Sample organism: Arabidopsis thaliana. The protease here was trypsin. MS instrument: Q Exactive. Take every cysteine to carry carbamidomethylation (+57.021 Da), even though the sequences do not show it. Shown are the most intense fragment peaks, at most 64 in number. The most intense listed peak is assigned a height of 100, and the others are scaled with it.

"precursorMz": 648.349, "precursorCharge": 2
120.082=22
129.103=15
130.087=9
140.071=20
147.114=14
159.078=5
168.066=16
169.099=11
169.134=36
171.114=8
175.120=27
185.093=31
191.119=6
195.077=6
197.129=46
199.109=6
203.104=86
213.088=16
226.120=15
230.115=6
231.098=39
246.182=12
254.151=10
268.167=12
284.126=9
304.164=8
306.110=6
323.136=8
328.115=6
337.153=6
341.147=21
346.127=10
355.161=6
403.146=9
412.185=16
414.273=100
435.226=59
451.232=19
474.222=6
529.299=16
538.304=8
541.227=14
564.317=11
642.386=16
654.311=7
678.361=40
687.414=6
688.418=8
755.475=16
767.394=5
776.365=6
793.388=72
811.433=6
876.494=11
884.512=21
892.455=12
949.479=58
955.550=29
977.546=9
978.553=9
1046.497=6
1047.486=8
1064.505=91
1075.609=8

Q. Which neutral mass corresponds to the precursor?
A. That works out to 1294.683 Da: (m/z − 1.00728) × 2.

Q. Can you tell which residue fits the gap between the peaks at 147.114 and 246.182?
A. Difference 99.068, in line with valine (V) (residue mass 99.068).

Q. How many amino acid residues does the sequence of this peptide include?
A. The peptide is 12 residues long.

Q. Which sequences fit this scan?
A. {"DPQAELIDPAVK": "99%"}

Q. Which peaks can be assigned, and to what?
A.
y1-H2O+ 129.103
y1-NH3+ 130.087
y1+ 147.114
a2+ 185.093
b2-H2O+ 195.077
b2+ 213.088
y2+ 246.182
internal-PAV 268.167
internal-DPA 284.126
b3-H2O+ 323.136
b3+ 341.147
b4+ 412.185
y4+ 414.273
y5+ 529.299
b5+ 541.227
y6+ 642.386
b6+ 654.311
y7+ 755.475
b7+ 767.394
y8+ 884.512
y9+ 955.550